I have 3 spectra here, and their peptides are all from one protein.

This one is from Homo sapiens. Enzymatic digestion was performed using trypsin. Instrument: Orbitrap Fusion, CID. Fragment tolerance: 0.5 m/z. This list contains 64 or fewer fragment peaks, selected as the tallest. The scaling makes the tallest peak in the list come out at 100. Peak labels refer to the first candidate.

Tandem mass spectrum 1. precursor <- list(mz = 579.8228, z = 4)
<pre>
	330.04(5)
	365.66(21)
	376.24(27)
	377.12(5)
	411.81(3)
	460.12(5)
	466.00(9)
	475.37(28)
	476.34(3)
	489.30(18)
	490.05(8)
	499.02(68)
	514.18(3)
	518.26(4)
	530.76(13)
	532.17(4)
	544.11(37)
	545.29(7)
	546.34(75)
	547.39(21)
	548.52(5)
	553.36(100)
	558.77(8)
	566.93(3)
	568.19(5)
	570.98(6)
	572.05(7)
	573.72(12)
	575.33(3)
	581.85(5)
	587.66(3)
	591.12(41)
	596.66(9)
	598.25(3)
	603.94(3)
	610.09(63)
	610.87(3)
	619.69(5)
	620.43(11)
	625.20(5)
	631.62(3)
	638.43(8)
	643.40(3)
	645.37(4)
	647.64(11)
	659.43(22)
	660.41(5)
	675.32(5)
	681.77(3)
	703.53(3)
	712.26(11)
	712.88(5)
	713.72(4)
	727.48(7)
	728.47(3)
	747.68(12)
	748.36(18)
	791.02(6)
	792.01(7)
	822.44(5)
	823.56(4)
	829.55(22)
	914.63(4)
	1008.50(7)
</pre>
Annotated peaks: 376.24 -> y1 | 489.30 -> y2 | 546.34 -> y3 | 659.43 -> y4 | 822.44 -> y5 | 645.37 -> y10 2+ | 530.76 -> y12 3+ | 573.72 -> y13 3+ | 727.48 -> b5 | 712.26 -> b11 2+ | 475.37 -> b11 3+ | 748.36 -> b12 2+ | 499.02 -> b12 3+ | 829.55 -> b13 2+ | 553.36 -> b13 3+ | 591.12 -> b14 3+ | 914.63 -> b15 2+ | 610.09 -> b15 3+ | 647.64 -> b16 3+ | 377.12 -> y1 isotope | 547.39 -> y3 isotope | 660.41 -> y4 isotope | 728.47 -> b5 isotope | 823.56 -> y5 isotope
Top candidate: (+229.16)-VAVVEYHDGSHAYIGLK(+229.16)
Match confidence: confident

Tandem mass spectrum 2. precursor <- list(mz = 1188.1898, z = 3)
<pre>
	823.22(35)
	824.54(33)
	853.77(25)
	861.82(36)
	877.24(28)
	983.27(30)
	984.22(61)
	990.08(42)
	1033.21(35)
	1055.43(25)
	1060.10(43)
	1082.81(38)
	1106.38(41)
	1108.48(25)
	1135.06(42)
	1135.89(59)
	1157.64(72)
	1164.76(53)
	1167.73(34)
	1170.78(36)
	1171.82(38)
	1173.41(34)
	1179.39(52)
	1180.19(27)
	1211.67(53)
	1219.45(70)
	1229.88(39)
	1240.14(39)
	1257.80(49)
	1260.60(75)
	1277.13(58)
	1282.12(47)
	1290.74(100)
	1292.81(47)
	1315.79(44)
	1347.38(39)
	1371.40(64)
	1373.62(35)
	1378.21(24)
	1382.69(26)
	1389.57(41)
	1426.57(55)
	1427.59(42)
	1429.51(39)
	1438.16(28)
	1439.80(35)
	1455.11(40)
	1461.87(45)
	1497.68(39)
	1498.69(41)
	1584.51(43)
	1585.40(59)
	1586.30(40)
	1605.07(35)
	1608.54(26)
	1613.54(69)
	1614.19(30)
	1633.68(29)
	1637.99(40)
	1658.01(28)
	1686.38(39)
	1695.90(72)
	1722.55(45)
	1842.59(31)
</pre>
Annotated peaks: 823.22 -> y7 | 983.27 -> y8 | 1179.39 -> y10 | 1426.57 -> y12 | 1497.68 -> y13 | 1584.51 -> y14 | 861.82 -> y15 2+ | 1106.38 -> b8 | 1219.45 -> b9 | 1382.69 -> b10 | 990.08 -> b15 2+ | 1033.21 -> b16 2+ | 1290.74 -> b21 2+ | 1613.54 -> b27 2+ | 1608.54 -> b12-NH3 | 1180.19 -> y10 isotope | 1427.59 -> y12 isotope | 1498.69 -> y13 isotope
Top candidate: (+229.16)-TC(+57.02)AQEGMVLYGWTDHSAC(+57.02)SPVC(+57.02)PAGMEYR
Match confidence: confident

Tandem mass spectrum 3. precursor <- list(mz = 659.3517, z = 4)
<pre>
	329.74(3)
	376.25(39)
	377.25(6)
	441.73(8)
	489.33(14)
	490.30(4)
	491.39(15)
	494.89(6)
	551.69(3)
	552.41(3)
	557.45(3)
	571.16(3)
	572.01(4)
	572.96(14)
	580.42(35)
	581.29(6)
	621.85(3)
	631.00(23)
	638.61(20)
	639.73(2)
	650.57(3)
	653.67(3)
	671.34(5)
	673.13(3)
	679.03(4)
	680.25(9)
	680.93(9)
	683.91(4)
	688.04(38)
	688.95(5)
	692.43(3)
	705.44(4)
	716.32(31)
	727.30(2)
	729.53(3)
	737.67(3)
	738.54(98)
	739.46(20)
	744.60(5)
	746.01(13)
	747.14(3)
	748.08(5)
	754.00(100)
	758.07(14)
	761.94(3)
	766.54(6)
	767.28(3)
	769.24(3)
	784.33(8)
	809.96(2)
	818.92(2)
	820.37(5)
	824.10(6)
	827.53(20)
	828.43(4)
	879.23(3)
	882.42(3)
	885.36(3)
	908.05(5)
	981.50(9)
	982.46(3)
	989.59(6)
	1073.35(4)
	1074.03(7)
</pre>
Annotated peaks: 376.25 -> y1 | 489.33 -> y2 | 820.37 -> y5 | 580.42 -> y9 2+ | 631.00 -> y10 2+ | 680.25 -> y11 2+ | 746.01 -> y12 2+ | 827.53 -> y13 2+ | 769.24 -> b5 | 882.42 -> b6 | 441.73 -> b6 2+ | 981.50 -> b7 | 491.39 -> b7 2+ | 572.96 -> b8 2+ | 638.61 -> b9 2+ | 688.04 -> b10 2+ | 738.54 -> b11 2+ | 758.07 -> b12-H2O 2+ | 716.32 -> y4-NH3 or b18 3+ | 377.25 -> y1 isotope | 490.30 -> y2 isotope | 982.46 -> b7 isotope
Top candidate: (+229.16)-EQAPNLVYMVTGNPASDEIK(+229.16)
Match confidence: confident

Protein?
von Willebrand factor (VWF, P04275).